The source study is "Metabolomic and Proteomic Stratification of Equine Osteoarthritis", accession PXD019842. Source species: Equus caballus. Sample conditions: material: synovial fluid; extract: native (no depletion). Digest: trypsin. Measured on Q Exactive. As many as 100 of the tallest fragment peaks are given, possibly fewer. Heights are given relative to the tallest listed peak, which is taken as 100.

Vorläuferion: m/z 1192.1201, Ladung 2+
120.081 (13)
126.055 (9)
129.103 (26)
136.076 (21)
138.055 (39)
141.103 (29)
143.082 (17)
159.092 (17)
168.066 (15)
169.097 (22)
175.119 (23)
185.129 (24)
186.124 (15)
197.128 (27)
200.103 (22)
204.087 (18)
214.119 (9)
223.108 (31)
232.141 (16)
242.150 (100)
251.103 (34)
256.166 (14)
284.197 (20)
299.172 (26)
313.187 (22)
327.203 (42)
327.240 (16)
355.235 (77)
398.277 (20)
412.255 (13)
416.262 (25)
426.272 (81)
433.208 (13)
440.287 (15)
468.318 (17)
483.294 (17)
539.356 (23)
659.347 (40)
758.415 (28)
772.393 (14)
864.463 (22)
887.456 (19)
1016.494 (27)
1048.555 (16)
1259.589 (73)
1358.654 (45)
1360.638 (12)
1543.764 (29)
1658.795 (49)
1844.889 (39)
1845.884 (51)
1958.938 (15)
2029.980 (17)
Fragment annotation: b2 143.082; immonium W 159.092; y1 175.119; int(LA) 185.129; int(VN-CO) 186.124; int(VN) 214.119; y2 232.141; b3 242.150; int(AVL) 284.197; a4 327.240; b4 355.235; a5 398.277; y4 416.262; b5 426.272; b6 539.356; y7 659.347; y8 758.415; y14^2 772.393; y9 887.456; y10 1016.494; y12 1259.589; y13 1358.654; y14 1543.764; y15 1658.795; y16 1844.889; y16 isotope 1845.884
Best hit: AAVLALWDK(cam)VNEEEVGGEALGR (confidence 90%)
Modifications: carbamidomethylation on K9
Elemental formula: C104H167N29O35
Bond coverage: 16 of 21
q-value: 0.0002
Protein match: Hemoglobin subunit beta (HBB, P02062)
Protein positions: 9-30
Organism: Equus caballus
Order not fixed by the main ion series: N11-E12, G16-E18, A19-L20